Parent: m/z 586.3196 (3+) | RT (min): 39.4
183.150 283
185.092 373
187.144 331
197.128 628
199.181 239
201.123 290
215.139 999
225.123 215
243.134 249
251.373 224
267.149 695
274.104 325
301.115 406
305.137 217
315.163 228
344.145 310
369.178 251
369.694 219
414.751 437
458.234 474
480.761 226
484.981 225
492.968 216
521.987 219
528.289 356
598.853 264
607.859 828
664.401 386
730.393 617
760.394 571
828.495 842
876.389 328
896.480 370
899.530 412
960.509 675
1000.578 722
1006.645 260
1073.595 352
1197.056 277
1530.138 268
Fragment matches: 828.495 -> y7 | 414.751 -> y7++ | 899.530 -> y8 +A | 1000.578 -> y9 +T | 607.859 -> y11++ +TL | 664.401 -> y12++ +L | 301.115 -> b3 +NGE | 598.853 -> y11-H2O++
Peptide: NGEELTLTAPKDIISR
Confidence: fairly confident
Competing matches: none
Mods: none | Calculated mass: 1755.9367 Da | Precursor mass error: +0.2 ppm | Intensity explained: 27% | Bonds covered: 6 of 15 | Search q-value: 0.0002 | Source protein: Zinc metalloprotease (CT0124, Q8KG44) | Protein's organism: Chlorobaculum tepidum | Observed mass: 1755.937 Da

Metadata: In terms of species, the sample is from Chlorobaculum tepidum TLS. The digesting enzyme was trypsin. Note that fragmentation was by HCD.